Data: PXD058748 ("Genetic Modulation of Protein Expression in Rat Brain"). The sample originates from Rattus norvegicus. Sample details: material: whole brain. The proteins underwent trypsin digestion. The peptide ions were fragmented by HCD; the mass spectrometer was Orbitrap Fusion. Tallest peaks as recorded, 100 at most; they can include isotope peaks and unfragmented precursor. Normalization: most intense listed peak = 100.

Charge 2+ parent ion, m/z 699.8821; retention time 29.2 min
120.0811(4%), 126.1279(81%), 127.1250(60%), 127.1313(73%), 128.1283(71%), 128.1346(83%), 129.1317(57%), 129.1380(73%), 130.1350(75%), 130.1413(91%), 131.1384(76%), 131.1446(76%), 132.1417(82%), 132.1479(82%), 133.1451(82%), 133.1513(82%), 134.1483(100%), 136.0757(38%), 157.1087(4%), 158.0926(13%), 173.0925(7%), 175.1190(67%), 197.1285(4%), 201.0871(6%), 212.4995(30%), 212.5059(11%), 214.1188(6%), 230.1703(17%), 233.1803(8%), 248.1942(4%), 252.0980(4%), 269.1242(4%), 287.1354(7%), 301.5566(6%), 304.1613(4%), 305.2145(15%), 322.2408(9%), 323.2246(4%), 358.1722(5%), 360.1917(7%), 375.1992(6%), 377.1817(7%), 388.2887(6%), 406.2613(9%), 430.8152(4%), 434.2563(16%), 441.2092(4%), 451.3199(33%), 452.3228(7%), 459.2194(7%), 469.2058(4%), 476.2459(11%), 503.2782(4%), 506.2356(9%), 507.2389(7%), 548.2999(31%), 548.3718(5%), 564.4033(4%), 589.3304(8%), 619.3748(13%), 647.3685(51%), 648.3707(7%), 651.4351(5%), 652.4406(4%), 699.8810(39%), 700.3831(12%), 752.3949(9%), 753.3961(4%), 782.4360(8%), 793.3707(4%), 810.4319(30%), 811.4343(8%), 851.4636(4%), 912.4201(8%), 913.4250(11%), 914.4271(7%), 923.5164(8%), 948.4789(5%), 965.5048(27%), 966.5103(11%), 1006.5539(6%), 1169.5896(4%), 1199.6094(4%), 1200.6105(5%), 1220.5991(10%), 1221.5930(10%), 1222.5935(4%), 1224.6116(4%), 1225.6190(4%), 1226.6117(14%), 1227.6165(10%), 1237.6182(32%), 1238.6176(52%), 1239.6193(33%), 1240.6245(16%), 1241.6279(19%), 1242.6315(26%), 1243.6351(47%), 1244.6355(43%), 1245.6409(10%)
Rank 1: (tmtpro)-ENVYLTAER
Conf.: 99%
Mods: a TMTpro tag on the N-terminus
Chemical formula: C55[13C]7H100N14[15N]2O20
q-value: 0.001
From protein: Retinol dehydrogenase 10 (Rdh10, Q80ZF7)
Organism: Rattus norvegicus
Observed mass: 1397.750 Da
Assigned peaks:
- 126.1279: tag reporter
- 127.1250: tag reporter
- 127.1313: tag reporter
- 128.1283: tag reporter
- 128.1346: tag reporter
- 129.1317: tag reporter
- 129.1380: tag reporter
- 130.1350: tag reporter
- 130.1413: tag reporter
- 131.1384: tag reporter
- 131.1446: tag reporter
- 132.1417: tag reporter
- 132.1479: tag reporter
- 133.1451: tag reporter
- 133.1513: tag reporter
- 134.1483: tag reporter
- 136.0757: imm Y
- 157.1087: y1-H2O
- 158.0926: y1-NH3
- 175.1190: y1
- 287.1354: y2-NH3
- 304.1613: y2
- 305.2145: cleaved tag
- 358.1722: y3-NH3
- 375.1992: y3
- 377.1817: internal NVY
- 406.2613: a1
- 434.2563: b1
- 459.2194: y4-NH3
- 476.2459: y4
- 548.2999: b2
- 589.3304: y5
- 619.3748: a3
- 647.3685: b3
- 648.3707: b3 isotope
- 699.8810: p^2+
- 700.3831: p^2+ isotope
- 752.3949: y6
- 753.3961: y6 isotope
- 782.4360: a4
- 810.4319: b4
- 811.4343: b4 isotope
- 851.4636: y7
- 923.5164: b5
- 948.4789: y8-NH3
- 965.5048: y8
- 966.5103: y8 isotope
- 1006.5539: b6-H2O